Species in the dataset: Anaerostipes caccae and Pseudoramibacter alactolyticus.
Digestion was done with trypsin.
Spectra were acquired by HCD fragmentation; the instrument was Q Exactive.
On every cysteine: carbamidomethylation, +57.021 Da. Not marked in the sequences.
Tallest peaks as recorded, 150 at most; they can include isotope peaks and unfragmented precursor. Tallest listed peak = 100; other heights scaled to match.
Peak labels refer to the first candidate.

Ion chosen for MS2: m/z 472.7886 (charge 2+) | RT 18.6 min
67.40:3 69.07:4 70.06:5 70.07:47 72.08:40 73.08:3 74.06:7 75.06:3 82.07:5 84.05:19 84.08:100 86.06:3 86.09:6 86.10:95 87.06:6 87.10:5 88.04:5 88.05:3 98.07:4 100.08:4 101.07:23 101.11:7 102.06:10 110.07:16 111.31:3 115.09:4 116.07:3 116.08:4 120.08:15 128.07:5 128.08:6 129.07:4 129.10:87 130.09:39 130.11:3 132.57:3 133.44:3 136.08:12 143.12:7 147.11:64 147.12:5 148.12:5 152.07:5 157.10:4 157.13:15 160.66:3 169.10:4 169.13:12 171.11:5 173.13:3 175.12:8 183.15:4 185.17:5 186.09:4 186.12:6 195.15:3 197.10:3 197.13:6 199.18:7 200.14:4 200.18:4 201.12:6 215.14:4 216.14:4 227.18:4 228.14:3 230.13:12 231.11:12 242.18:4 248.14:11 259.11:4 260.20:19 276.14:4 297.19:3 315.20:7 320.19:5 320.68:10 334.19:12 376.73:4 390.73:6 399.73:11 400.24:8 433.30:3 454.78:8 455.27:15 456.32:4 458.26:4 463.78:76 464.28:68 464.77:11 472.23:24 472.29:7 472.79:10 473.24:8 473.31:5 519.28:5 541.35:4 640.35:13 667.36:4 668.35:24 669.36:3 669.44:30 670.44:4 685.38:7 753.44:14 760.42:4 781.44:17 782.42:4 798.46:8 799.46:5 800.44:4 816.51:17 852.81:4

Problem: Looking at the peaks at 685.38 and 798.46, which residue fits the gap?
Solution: The step is 113.08; leucine or isoleucine (L/I) has residue mass 113.08 and matches it.

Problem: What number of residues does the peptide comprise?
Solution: 8 amino acid residues.

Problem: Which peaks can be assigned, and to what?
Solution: imm. P at 70.07; imm. V at 72.08; imm. V M+1 at 73.08; imm. Q-NH3 at 84.05; imm. K-NH3 at 84.08; imm. L/I at 86.10; imm. L/I M+1 at 87.10; a1 at 101.07; imm. K at 101.11; imm. F at 120.08; y1-H2O at 129.10; y1-NH3 at 130.09; y1-H2O M+1 at 130.11; y1 at 147.11; y1 M+1 at 148.12; internal-PV-CO at 169.13; internal-PV at 197.13; y2-H2O at 242.18; a2 at 248.14; b2-NH3 at 259.11; y2 at 260.20; b2 at 276.14; b6-H2O 2+ at 334.19; b7-H2O 2+ at 390.73; b7 2+ at 399.73; b7 2+ M+1 at 400.24; y4 at 456.32; precursor-H2O 2+ at 463.78; precursor-NH3 2+ at 464.28; precursor 2+ at 472.79; b6-H2O at 667.36; b6-NH3 at 668.35; y6 at 669.44; y6 M+1 at 670.44; b6 at 685.38; b7-NH3 at 781.44; b7 at 798.46; b7 M+1 at 799.46; y7 at 816.51

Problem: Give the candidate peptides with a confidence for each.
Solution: QFGRPVLK (98%)

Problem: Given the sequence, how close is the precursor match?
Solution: The expected m/z is 472.7874, making the error +2.4 ppm.

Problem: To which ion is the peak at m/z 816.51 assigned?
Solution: The signal at m/z 816.51 corresponds to y7, namely the last 7 residues (FGRPVLK), charge 1+.